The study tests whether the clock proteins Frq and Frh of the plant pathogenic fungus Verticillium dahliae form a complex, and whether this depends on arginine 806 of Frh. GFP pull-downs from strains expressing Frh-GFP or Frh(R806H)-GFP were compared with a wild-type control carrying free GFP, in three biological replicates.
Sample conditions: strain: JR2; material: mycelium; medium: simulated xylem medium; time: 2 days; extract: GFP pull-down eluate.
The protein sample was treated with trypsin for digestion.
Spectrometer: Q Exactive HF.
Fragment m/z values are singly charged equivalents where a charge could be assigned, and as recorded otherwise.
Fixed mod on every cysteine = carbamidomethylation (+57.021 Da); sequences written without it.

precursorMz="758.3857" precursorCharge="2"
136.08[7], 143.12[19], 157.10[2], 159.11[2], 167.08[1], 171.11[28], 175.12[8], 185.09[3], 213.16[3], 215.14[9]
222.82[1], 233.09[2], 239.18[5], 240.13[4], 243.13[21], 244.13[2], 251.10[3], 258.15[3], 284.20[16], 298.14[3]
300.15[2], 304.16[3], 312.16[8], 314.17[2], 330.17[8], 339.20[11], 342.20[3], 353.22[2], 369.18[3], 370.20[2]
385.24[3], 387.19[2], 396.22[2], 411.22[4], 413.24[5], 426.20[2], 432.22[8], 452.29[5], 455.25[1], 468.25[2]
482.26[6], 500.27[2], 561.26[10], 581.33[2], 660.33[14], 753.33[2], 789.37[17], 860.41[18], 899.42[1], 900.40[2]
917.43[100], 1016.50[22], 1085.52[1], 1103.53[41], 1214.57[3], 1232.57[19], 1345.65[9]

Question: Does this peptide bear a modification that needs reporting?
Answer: None to report.

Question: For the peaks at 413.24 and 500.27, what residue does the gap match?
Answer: The distance between the peaks is 87.03, which fits the residue mass of serine (S), 87.03.

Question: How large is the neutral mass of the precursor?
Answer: Evaluating 2 × (m/z − 1.00728) gives 1514.757 Da.

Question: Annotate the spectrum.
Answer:
175.12  y1
304.16  y2
432.22  y3
561.26  y4
660.33  y5
789.37  y6
860.41  y7
917.43  y8
1016.50  y9
1103.53  y10
1232.57  y11
1345.65  y12
171.11  b2
284.20  b3
413.24  b4
500.27  b5
899.42  y8-18
900.40  y8-17
1085.52  y10-18
1214.57  y11-18
482.26  b5-18
581.33  b6-18
143.12  a2
385.24  a4
157.10  internal VG
213.16  internal VL
215.14  internal LE-28
243.13  internal LE
300.15  internal AEV
312.16  internal LES-18
330.17  internal LES
342.20  internal VLE

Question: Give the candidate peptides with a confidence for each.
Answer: AVLESVGAEVEQER 99%

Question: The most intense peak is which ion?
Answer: m/z 917.43 is y8: the last 8 residues (GAEVEQER), charge 1+.

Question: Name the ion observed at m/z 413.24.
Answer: m/z 413.24 = b4; the first 4 residues (AVLE), charge 1+.